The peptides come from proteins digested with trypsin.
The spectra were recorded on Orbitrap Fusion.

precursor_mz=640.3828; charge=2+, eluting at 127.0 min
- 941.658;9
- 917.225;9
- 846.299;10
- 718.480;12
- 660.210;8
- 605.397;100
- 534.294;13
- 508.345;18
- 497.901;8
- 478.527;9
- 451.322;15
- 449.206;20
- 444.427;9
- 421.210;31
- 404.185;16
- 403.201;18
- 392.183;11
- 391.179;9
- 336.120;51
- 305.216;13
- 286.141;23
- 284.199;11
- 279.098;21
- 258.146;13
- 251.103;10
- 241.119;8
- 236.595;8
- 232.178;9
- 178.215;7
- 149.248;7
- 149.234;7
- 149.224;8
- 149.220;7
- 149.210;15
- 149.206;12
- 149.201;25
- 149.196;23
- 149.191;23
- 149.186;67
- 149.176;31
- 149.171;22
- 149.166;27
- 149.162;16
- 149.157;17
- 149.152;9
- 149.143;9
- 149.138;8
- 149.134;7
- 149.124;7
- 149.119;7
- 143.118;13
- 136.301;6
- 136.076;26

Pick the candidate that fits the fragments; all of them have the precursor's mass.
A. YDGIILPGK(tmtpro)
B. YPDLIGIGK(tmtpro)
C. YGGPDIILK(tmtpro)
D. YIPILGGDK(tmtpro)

Final answer: A, YDGIILPGK(tmtpro). Matched b and y ions per candidate: 7 for A, 2 for B, 1 for C and 1 for D.

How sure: confident, 99%
Assigned peaks: 136.076 -> immonium Y; 251.103 -> a(2)+; 279.098 -> b(2)+; 284.199 -> internal-GII; 286.141 -> internal-DGI; 305.216 -> intact tag; 336.120 -> b(3)+; 421.210 -> a(4)+; 449.206 -> b(4)+; 451.322 -> y(1)+; 508.345 -> y(2)+; 605.397 -> y(3)+; 718.480 -> y(4)+